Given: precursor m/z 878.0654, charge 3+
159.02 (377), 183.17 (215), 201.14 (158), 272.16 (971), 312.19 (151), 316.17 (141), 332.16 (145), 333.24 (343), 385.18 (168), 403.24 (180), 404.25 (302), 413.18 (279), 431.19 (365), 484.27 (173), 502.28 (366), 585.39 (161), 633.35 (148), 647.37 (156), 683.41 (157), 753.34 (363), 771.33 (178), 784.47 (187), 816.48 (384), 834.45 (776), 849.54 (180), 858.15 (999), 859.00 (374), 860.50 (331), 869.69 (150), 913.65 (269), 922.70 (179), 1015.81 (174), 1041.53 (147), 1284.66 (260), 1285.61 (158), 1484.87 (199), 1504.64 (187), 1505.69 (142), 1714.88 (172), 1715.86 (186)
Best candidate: LSESWWEPLGYGWEQHNEEQK (prob. 0.99)
Calculated monoisotopic mass: 2631.1666 Da
Precursor error: +2.9 ppm
Explained intensity: 47%
Bond coverage: 10 of 20
From protein: Uncharacterized protein (Tb08.5H5.480, Q57UJ2)
Residues: 965-985
Protein's organism: Trypanosoma brucei
Measured neutral mass: 2631.174 Da
Order taken from the database: L1-S2, E3-W5, P8-L9, G10-Y11, G12-W13, E14-Q15, N17-E18, E19-K21
Ions assigned: 404.25 = y3 +EQK, 647.37 = y5 +NE, 784.47 = y6 +H, 1041.53 = y8 +EQ, 1284.66 = y10 +GW, 1504.64 = y12 +GY, 502.28 = y12^3, 1714.88 = y14 +PL, 858.15 = y14^2, 922.70 = y15^2 +E, 1015.81 = y16^2 +W, 201.14 = b2 +LS, 913.65 = y15-18^2, 183.17 = b2-18, 312.19 = b3-18, 585.39 = b5-18, 771.33 = b6-18, 159.02 = imm. W, 1285.61 = y10 iso1, 1505.69 = y12 iso1, 1715.86 = y14 iso1

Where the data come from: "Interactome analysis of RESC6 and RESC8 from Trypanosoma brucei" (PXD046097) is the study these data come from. Species sampled: Trypanosoma brucei. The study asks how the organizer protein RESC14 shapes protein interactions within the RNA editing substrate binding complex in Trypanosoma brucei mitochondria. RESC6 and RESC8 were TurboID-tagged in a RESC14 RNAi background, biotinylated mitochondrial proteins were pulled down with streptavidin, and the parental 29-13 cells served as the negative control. Recorded for this sample: strain: procyclic form 29-13; material: mitochondrial extract; extract: streptavidin pulldown of biotinylated proteins; genotype: RESC6-TurboID, RESC14 RNAi. The peptides result from digestion with trypsin. For these measurements the instrument was Orbitrap Fusion Lumos and fragmentation was done by HCD. Low-resolution MS/MS; allow 0.5 m/z on fragment masses.